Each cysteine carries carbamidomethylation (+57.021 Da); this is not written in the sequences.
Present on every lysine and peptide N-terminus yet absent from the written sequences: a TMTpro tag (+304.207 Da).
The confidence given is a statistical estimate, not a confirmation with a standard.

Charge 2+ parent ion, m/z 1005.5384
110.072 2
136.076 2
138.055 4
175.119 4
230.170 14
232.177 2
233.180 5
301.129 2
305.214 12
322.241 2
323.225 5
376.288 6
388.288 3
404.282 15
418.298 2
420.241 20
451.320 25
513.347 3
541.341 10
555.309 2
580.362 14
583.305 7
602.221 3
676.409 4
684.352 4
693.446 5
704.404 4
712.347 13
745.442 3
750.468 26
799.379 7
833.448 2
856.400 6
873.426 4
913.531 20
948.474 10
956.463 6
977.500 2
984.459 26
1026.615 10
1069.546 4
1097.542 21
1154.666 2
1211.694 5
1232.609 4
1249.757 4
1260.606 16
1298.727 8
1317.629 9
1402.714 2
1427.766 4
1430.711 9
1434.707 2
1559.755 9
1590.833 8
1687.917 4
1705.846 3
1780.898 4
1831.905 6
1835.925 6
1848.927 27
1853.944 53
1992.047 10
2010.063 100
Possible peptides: {"DYESGQLYGLEK": 0.99}
Monoisotopic mass: 2009.0603 Da
Intensity explained: 64%
Residues whose order the peaks leave open: none
Labelled peaks: y1 at 451.320, y2 at 580.362, y3 at 693.446, y4 at 750.468, y5 at 913.531, y6 at 1026.615, y7 at 1154.666, y8 at 1211.694, y9 at 1298.727, y10 at 1427.766, y11 at 1590.833, b1 at 420.241, b2 at 583.305, b3 at 712.347, b4 at 799.379, b5 at 856.400, b6 at 984.459, b7 at 1097.542, b8 at 1260.606, b9 at 1317.629, b10 at 1430.711, b11 at 1559.755, a2 at 555.309, a3 at 684.352, a6 at 956.463, a7 at 1069.546, a8 at 1232.609, a10 at 1402.714, p at 2010.063, imm(Y) at 136.076, cleaved tag at 305.214

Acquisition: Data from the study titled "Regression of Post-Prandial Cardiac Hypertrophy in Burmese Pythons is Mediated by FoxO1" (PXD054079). Source species: Python bivittatus. Recorded for this sample: material: heart ventricle tissue; mixed: pooled feeding timepoints (TMT multiplex). Cleavage enzyme: trypsin. What were the spectra measured on? Q Exactive HF-X. Fragment peaks have been charge-reduced to 1+ wherever their charge could be determined.